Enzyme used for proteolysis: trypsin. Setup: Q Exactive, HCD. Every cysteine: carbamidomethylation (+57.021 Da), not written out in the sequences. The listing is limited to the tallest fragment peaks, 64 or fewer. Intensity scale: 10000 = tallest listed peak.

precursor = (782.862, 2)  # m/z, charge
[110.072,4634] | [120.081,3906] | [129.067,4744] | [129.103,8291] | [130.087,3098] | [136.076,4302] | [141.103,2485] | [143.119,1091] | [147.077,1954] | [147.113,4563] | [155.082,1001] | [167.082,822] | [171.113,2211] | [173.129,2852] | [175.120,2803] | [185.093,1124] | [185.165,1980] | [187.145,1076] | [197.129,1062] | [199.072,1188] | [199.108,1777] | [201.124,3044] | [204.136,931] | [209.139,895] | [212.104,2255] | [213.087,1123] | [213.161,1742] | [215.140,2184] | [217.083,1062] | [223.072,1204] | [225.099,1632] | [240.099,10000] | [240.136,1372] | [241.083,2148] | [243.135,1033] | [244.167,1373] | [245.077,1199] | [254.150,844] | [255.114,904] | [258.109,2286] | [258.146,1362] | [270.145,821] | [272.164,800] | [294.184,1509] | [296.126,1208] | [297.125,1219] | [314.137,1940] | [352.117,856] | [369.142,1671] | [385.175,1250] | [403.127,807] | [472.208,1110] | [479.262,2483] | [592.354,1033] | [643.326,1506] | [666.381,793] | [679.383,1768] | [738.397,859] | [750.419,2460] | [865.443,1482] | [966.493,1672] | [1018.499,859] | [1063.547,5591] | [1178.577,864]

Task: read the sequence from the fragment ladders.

For the precursor at m/z 782.862 in charge state 2+, the neutral mass is 1563.709 Da.

With water plus a proton (19.018) as the starting point, the y ladder from the C-terminus reads:
y1 147.113: +128.095 = K
y2 294.184: +147.071 = F
y4 479.262: +185.078 = a gap that could be A + N, or G + Q
y5 592.354: +113.092 = L/I
y6 679.383: +87.029 = S
y7 750.419: +71.036 = A
y8 865.443: +115.024 = D
y9 966.493: +101.050 = T
y10 1063.547: +97.054 = P
y11 1178.577: +115.030 = D
From the end of the y ladder to the whole peptide (MH+): 386.14 = a stretch of undetermined residues

Putting the steps together: (386.14 Da)DPTDASL(185.078 Da)FK. This is not a full sequence. L is written for L/I.

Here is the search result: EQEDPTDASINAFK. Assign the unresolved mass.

386.14 = EQE (calculated 386.144)
185.078 = NA (calculated 185.080)
Peptide mass: 1563.705 Da (calculated).

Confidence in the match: near certain
Matched peaks: 147.113: y1, 294.184: y2, 479.262: y4, 592.354: y5, 679.383: y6, 750.419: y7, 865.443: y8, 966.493: y9, 1063.547: y10, 1178.577: y11, 258.109: b2, 129.103: y1-H2O, 130.087: y1-NH3, 240.099: b2-H2O, 241.083: b2-NH3, 369.142: b3-H2O, 254.150: int. ASI-H2O, 272.164: int. ASI, 296.126: int. DPT-H2O, 314.137: int. DPT, 385.175: int. PTDA, 472.208: int. PTDAS, 120.081: Imm-F